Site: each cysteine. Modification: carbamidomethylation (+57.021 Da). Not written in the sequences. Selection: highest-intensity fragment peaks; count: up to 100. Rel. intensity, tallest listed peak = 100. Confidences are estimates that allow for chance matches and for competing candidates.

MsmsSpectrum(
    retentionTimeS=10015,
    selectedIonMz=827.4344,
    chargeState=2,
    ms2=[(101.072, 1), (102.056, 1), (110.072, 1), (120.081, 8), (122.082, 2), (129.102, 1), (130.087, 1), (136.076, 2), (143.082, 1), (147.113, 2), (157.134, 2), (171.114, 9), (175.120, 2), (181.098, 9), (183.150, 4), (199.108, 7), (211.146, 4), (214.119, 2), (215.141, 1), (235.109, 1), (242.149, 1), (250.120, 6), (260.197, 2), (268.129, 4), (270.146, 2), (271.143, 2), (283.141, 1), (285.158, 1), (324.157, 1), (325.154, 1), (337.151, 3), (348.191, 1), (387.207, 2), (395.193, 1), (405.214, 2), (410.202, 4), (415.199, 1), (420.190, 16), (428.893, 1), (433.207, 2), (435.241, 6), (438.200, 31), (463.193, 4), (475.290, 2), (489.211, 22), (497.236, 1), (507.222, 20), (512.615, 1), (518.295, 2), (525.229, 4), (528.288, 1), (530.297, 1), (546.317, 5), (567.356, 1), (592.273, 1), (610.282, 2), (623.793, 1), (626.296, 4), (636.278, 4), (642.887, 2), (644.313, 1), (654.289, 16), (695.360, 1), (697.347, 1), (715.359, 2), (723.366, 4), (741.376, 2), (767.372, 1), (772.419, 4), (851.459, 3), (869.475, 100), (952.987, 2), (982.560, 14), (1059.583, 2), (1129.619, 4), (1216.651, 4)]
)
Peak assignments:
101.072	immonium Q
102.056	immonium E
120.081	immonium F
129.102	y1-H2O+
130.087	y1-NH3+
147.113	y1+
171.114	internal PT-CO
181.098	internal PT-H2O
183.150	internal LP-CO
199.108	internal PT
211.146	internal LP
235.109	internal SF
242.149	internal QL
260.197	y2+
270.146	internal APT
324.157	internal PPE
337.151	b4+
348.191	internal SFL
395.193	internal PPEA
410.202	a5+
420.190	b5-H2O+
433.207	internal PTSF
435.241	y8++
438.200	b5+
475.290	y4+
497.236	a6+
507.222	b6-H2O+
525.229	b6+
610.282	internal PPEASQ
654.289	b7-H2O+
767.372	b8-H2O+
772.419	y7+
851.459	y8-H2O+
869.475	y8+
982.560	y9+
1129.619	y10+
1216.651	y11+
Proposed sequence: (pyro)-QGAPTSFLPPEASQLK
Match confidence: high
Alternatives: none in contention
Mods: cyclisation to pyroglutamate on the N-terminus; Formula: C75H116N18O24; Calculated mass: 1652.8410 Da; Error: +8.0 ppm; Intensity explained: 75%

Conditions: Derived from Homo sapiens. Experimental condition: method: Q Exactive, LC-MS/MS. enzyme=trypsin. Ion dissociation was performed by HCD.